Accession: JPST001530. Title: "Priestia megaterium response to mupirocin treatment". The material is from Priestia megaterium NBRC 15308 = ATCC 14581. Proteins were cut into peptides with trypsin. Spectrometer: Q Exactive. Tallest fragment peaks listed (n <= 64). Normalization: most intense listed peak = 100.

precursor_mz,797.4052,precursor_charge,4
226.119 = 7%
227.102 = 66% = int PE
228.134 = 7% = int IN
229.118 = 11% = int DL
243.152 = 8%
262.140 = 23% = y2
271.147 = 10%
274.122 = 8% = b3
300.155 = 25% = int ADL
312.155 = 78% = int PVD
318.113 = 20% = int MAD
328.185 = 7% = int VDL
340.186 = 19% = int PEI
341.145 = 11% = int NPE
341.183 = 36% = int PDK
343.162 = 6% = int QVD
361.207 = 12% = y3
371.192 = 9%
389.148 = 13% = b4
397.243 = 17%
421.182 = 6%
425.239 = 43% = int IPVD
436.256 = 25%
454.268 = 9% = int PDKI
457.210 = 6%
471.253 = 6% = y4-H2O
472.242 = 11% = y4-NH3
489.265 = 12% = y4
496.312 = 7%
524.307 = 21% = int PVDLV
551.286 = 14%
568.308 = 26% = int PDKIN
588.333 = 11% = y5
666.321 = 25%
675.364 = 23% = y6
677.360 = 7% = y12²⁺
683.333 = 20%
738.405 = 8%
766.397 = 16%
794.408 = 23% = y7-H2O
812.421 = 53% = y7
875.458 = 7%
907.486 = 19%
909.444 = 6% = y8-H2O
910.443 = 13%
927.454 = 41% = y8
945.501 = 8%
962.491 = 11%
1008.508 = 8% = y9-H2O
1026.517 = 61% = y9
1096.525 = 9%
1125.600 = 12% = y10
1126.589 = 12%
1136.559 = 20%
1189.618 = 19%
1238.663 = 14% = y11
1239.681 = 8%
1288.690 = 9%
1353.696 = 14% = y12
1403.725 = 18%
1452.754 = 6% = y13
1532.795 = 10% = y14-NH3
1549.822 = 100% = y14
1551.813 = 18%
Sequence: AMADLGGDPDKINPEIPVDLVVDHSVQVDK, 0.99
Molecular formula: C138H224N36O48S
Calculated monoisotopic mass: 3185.5914 Da
Precursor mass error: +0.1 ppm
Intensity explained: 71%
Bonds covered: 15 of 29
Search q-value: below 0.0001
Source protein: Aconitate hydratase (acnA, A0A0B6AKJ4)
Protein's organism: Priestia megaterium
Order not shown by the fragments: A1-A3, L5-I16, D29-K30